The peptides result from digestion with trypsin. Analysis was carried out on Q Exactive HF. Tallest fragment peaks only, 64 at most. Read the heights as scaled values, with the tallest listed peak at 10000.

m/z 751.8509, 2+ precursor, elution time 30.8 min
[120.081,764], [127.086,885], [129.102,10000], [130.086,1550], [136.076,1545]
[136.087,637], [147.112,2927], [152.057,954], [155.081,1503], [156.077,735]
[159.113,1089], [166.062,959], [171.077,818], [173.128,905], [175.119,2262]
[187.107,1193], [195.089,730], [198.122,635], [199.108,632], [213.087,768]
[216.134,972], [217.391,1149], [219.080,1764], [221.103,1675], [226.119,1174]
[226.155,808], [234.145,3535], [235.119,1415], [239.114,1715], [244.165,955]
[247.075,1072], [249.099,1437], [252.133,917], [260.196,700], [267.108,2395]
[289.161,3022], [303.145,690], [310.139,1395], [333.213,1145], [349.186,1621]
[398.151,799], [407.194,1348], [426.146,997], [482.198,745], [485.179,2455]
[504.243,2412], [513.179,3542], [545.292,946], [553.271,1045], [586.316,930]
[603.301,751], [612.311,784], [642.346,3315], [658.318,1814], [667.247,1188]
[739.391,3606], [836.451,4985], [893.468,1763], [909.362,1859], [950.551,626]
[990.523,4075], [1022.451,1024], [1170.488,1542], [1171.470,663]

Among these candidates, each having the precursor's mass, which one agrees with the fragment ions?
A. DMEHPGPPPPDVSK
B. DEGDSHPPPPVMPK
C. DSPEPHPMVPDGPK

The peptide is DMEHPGPPPPDVSK (A).

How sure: 99%
Peaks accounted for: y1-H2O 129.102, y1-NH3 130.086, y1 147.112, y2-H2O 216.134, a2 219.080, y2 234.145, b2 247.075, internal-PGP 252.133, internal-PPD 310.139, y3 333.213, internal-PGPP 349.186, internal-MEH 398.151, internal-PPPD 407.194, a4 485.179, internal-PPPPD 504.243, b4 513.179, y5 545.292, y6 642.346, b6 667.247, y7 739.391, y8 836.451, y9 893.468, y10 990.523, b11 1170.488